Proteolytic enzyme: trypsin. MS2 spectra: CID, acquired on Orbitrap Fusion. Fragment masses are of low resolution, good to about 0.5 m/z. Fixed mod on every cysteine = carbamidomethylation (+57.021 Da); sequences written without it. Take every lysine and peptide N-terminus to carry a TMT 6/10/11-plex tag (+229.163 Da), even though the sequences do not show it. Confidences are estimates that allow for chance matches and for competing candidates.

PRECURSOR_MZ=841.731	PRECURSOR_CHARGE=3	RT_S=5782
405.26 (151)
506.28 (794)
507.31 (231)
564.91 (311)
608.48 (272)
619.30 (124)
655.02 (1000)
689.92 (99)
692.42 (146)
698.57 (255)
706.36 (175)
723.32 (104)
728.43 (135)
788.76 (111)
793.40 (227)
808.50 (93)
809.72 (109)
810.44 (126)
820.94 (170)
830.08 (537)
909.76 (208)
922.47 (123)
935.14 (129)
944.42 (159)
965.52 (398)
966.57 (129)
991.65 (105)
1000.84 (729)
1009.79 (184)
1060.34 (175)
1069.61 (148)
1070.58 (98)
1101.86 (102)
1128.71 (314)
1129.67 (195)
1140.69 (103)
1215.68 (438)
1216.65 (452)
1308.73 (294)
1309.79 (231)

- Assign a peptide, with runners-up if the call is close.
    YNDTLEYSPAAM[Oxidation]ESSITTER 99%

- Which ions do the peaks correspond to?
  405.26 = y3; 506.28 = y4; 619.30 = y5; 706.36 = y6; 793.40 = y7; 922.47 = y8; 1069.61 = y9; 1140.69 = y10; 1308.73 = y12; 655.02 = y12(2+); 698.57 = y13(2+); 723.32 = b4; 965.52 = b6; 1128.71 = b7; 564.91 = b7(2+); 1215.68 = b8; 608.48 = b8(2+); 692.42 = b10(2+); 909.76 = b14(2+); 1009.79 = b16(2+); 1060.34 = b17(2+); 1000.84 = b16-H2O(2+); 808.50 = a5; 966.57 = b6+i; 1070.58 = y9+i; 1129.67 = b7+i; 1309.79 = y12+i

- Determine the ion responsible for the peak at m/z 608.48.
  m/z: 608.48 | Ion: b8(2+) | Description: the first 8 residues (YNDTLEYS), charge 2+